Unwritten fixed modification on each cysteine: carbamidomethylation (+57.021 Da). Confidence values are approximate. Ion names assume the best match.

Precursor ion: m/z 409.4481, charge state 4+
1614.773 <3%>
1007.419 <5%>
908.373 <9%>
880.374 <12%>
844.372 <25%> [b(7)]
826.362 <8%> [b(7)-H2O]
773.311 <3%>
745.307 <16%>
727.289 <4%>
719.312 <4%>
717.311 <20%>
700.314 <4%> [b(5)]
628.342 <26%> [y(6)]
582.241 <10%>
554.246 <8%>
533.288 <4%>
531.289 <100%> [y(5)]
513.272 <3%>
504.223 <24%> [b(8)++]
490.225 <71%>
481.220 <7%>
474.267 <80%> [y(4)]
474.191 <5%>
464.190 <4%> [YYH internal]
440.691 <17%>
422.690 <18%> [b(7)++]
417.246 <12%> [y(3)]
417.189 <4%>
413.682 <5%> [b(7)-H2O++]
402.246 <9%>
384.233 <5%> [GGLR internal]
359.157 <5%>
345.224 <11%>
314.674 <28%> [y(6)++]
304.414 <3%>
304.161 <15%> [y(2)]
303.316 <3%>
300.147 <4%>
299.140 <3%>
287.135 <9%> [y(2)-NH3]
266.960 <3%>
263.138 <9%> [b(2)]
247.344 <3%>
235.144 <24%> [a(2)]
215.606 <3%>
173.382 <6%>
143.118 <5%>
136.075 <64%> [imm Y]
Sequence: VYYHHSGYPGGLRE, near certain, 99%
Mods: none
Calculated monoisotopic mass: 1633.7637 Da
Precursor error: -0.3 ppm
Share of listed intensity explained: 64%
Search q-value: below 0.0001
Organism: Ferrimicrobium acidiphilum
Precursor neutral mass: 1633.763 Da

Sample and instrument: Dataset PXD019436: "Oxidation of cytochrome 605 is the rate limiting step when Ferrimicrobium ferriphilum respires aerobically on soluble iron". Species of origin: Ferrimicrobium acidiphilum DSM 19497. The sample: strain: DSM 19497; material: cells. Digest: trypsin. Peptides were fragmented with HCD and the spectra were recorded on Orbitrap Fusion.